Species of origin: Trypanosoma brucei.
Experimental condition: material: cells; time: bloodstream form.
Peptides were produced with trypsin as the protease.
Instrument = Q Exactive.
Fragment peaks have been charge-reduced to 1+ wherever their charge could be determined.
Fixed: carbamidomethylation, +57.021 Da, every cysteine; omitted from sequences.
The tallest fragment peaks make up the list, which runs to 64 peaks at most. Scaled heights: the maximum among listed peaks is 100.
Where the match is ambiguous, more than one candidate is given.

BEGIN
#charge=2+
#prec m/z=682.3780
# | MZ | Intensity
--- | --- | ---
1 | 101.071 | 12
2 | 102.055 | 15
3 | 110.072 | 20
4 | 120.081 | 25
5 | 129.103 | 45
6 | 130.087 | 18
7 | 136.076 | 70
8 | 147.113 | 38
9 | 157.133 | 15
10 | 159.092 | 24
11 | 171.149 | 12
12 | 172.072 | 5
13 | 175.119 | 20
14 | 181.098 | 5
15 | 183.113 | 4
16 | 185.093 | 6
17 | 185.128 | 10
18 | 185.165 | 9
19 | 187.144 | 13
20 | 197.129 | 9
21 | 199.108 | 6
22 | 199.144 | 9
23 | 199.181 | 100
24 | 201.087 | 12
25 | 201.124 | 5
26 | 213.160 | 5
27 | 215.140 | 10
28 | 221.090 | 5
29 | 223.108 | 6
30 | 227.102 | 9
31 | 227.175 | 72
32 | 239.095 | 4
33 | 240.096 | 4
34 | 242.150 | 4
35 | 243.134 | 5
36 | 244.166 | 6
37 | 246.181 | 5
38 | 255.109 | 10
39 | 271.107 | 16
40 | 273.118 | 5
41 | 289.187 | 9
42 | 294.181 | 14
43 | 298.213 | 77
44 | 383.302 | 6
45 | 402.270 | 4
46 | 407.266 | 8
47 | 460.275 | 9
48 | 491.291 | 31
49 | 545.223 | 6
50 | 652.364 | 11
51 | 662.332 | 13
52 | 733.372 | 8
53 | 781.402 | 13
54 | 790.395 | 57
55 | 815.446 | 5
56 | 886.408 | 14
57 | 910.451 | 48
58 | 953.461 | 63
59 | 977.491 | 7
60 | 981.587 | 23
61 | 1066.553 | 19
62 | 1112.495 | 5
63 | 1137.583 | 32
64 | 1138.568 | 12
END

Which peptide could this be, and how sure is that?
LIALYGASDDVVK
Chance of being right: 99%

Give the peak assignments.
129.103 = y(1)-H2O; 130.087 = y(1)-NH3; 136.076 = immonium Y; 147.113 = y(1); 157.133 = int. IA-CO; 171.149 = int. VV-CO; 185.128 = int. IA; 199.144 = int. VV; 199.181 = a(2); 221.090 = int. YG; 227.175 = b(2); 246.181 = y(2); 298.213 = b(3); 460.275 = y(4); 662.332 = y(6); 733.372 = y(7); 790.395 = y(8); 953.461 = y(9); 1066.553 = y(10); 1137.583 = y(11)

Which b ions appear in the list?
b2 and b3.

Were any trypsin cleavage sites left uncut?
The peptide contains none.

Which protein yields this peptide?
WHIM2 domain-containing protein (Tb10.70.1570, Q38B59), residues 122 to 134.